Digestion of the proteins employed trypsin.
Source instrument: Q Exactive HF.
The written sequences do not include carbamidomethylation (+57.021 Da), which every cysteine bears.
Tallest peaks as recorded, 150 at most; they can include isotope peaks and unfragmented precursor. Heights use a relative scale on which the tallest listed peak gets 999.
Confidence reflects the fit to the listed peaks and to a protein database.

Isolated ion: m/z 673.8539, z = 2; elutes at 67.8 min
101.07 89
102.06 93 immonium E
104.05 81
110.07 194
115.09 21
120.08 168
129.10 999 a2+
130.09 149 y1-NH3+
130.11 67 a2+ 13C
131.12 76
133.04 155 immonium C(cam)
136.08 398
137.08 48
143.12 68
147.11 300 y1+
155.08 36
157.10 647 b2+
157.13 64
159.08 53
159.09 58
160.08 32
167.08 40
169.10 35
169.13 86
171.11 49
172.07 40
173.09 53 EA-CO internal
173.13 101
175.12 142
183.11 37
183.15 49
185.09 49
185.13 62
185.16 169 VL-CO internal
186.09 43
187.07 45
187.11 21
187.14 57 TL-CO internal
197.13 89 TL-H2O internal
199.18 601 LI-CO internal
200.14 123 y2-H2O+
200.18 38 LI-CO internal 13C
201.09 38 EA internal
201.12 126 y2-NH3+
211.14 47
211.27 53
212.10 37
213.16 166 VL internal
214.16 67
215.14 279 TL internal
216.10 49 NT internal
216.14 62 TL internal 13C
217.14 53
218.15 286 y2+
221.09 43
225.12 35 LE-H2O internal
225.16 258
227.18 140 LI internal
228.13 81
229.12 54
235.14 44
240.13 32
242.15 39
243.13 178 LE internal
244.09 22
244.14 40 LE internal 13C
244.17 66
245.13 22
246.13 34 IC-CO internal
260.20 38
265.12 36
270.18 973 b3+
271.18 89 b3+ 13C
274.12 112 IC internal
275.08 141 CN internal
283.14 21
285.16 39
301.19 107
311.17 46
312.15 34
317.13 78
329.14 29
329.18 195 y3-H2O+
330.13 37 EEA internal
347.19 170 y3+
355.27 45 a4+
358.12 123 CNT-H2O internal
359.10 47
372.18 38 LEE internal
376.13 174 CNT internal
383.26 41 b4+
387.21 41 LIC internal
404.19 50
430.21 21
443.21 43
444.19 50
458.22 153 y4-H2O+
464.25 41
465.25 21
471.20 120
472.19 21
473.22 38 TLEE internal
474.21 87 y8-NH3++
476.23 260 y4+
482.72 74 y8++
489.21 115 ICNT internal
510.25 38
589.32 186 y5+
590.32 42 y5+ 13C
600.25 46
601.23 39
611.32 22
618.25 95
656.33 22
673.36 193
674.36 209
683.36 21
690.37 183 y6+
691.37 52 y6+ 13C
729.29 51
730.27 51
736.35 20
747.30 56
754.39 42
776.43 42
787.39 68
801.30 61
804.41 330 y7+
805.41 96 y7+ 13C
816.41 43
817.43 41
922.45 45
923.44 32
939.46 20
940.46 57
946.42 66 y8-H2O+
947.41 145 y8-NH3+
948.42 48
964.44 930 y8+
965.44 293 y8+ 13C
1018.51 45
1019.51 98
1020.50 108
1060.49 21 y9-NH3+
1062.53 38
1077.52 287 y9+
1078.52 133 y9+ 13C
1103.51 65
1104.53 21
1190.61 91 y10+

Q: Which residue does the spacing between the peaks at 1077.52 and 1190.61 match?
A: Observed difference: 113.09. Matching residue: leucine or isoleucine (L/I). Residue mass: 113.08.

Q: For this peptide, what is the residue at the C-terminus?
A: It is lysine (K).

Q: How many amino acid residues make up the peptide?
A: A total of 12 residues.

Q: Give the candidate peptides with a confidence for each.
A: GVLICNTLEEAK
Estimated confidence: 0.99

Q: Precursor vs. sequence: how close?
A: The theoretical value, m/z 673.8529, yields a relative error of +1.6 ppm.

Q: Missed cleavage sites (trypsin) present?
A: No missed cleavages.